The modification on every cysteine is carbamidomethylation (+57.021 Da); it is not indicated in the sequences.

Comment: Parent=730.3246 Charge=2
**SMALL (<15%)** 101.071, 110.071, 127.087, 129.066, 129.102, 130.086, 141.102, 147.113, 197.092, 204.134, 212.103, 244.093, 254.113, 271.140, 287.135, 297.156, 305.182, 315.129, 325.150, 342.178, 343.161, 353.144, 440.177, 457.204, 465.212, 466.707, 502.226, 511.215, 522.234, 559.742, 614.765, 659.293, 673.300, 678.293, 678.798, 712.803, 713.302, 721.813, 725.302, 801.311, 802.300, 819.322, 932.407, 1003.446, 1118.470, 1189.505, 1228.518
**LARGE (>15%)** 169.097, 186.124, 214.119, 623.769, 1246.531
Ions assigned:
y1 +K 147.113
y2 +G 204.134
y3 +T 305.182
y4 +C 465.212
y5 +G 522.234
y6 +H 659.293
y7 +C 819.322
y8 +L 932.407
y8 2+ 466.707
y9 +A 1003.446
y9 2+ 502.226
y10 +D 1118.470
y10 2+ 559.742
y11 +A 1189.505
y12 +G 1246.531
y12 2+ 623.769
y13 2+ +V 673.300
b2 +NV 214.119
b3 +G 271.140
b4 +A 342.178
b5 +D 457.204
y1-H2O 129.102
y1-NH3 130.086
y7-H2O 801.311
y7-NH3 802.300
y12-H2O 1228.518
y12-H2O 2+ 614.765
b2-NH3 197.092
b3-NH3 254.113
b4-NH3 325.150
b5-NH3 440.177
b6-NH3 511.215
a2 186.124
p-NH3 2+ 721.813
internal GA-CO 101.071
internal GA 129.066
internal GAD 244.093
internal GADA 315.129
internal VGAD 343.161
imm H 110.071
Sequences that fit:
1. NVGADALCHGCTGK	almost certain
Modifications: only the fixed ones
Formula: C57H94N20O21S2
Error: +0.2 ppm
Share of listed intensity explained: 87%
Bond coverage: 13 of 13
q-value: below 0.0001
Protein's organism: Aliivibrio salmonicida
Measured neutral mass: 1458.635 Da
Order not fixed by the main ion series: none

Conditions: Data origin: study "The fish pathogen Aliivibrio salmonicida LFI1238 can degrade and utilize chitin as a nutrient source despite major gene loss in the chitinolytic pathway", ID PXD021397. Sampled organism(s): Aliivibrio salmonicida LFI1238. Recorded for this sample: strain: LFI1238; medium: minimal medium with 1% beta-chitin as sole carbon source; time: mid-exponential phase. Peptides were produced with trypsin as the protease. Instrument: Q Exactive, HCD.